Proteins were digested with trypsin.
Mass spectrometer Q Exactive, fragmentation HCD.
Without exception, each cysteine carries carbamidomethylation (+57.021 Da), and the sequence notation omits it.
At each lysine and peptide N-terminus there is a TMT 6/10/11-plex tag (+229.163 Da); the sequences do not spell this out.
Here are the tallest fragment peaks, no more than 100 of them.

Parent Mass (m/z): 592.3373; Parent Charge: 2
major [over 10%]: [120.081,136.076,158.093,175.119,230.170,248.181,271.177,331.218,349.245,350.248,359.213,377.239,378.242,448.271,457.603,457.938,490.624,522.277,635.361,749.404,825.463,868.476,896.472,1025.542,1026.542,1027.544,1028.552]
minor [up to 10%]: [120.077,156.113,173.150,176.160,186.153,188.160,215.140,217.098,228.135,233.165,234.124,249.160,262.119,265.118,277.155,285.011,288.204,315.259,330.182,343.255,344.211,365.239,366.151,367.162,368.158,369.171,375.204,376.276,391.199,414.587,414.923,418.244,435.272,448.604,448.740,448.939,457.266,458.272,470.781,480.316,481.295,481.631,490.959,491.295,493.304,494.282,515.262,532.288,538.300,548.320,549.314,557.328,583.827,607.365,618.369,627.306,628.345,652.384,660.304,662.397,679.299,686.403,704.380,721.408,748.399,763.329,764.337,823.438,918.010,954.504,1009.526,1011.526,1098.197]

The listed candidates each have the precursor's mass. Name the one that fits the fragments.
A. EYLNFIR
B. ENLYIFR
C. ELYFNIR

A: EYLNFIR.

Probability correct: 0.99
Identified fragments:
- 120.081: immonium F
- 136.076: immonium Y
- 158.093: y1-NH3
- 175.119: y1
- 228.135: LN internal
- 230.170: intact tag
- 234.124: NF-CO internal
- 249.160: YL-CO internal
- 262.119: NF internal
- 271.177: y2-NH3
- 277.155: YL internal
- 288.204: y2
- 331.218: a1
- 359.213: b1
- 375.204: LNF internal
- 391.199: YLN internal
- 418.244: y3-NH3
- 435.272: y3
- 494.282: a2
- 522.277: b2
- 532.288: y4-NH3
- 549.314: y4
- 583.827: precursor-NH3++
- 607.365: a3
- 635.361: b3
- 662.397: y5
- 721.408: a4
- 749.404: b4
- 825.463: y6
- 868.476: a5
- 896.472: b5